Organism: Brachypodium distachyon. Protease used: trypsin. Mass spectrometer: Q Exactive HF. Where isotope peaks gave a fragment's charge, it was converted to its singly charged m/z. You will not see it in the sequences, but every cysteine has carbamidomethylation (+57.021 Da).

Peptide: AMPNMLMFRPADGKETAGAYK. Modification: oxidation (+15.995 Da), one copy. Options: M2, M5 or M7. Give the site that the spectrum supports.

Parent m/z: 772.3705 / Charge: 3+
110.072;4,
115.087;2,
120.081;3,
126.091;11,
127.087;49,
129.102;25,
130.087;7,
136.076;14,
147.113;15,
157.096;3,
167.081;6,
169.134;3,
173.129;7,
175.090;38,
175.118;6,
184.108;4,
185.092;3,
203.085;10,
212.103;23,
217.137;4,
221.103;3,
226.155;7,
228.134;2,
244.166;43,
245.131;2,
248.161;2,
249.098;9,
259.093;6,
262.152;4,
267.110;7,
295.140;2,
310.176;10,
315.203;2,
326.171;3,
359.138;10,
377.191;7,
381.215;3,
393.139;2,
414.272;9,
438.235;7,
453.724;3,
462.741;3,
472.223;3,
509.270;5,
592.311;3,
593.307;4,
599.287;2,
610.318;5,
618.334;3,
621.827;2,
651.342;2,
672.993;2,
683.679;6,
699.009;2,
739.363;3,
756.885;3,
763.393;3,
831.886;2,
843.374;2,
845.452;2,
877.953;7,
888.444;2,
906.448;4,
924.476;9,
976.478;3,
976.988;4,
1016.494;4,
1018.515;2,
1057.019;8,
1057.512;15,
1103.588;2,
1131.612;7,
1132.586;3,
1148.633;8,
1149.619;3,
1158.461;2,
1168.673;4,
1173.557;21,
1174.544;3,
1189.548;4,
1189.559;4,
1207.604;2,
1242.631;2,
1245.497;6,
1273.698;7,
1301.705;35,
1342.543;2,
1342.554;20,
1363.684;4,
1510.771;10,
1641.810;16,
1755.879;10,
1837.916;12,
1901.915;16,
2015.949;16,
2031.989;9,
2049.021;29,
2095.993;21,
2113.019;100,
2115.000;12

For y16++ at 877.953 and y15 at 1641.810, M5 gives a match and placement on M7 gives none. Evidence: y17 at 1901.915, y18 at 2015.949 and y19 at 2113.019. Fits M5. Does not fit M2. The modification is assigned to M5: AMPNM[Oxidation]LMFRPADGKETAGAYK.

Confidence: 98%
Explained peaks: 120.081 imm(F) | 129.102 y1-H2O | 130.087 y1-NH3 | 136.076 imm(Y) | 147.113 y1 | 175.090 a2 | 203.085 b2 | 310.176 y2 | 359.138 internal PNM[Oxidation] | 381.215 y3 | 438.235 y4 | 462.741 y9++ | 472.223 internal PNM[Oxidation]L | 509.270 y5 | 592.311 y6-H2O | 610.318 y6 | 739.363 y7 | 877.953 y16++ | 924.476 y9 | 1057.019 y19++ | 1057.512 y19++ 13C | 1207.604 y12 | 1363.684 y13 | 1510.771 y14 | 1641.810 y15 | 1837.916 y17-CH4SO | 1901.915 y17 | 2015.949 y18 | 2049.021 y19-CH4SO | 2095.993 y19-NH3 | 2113.019 y19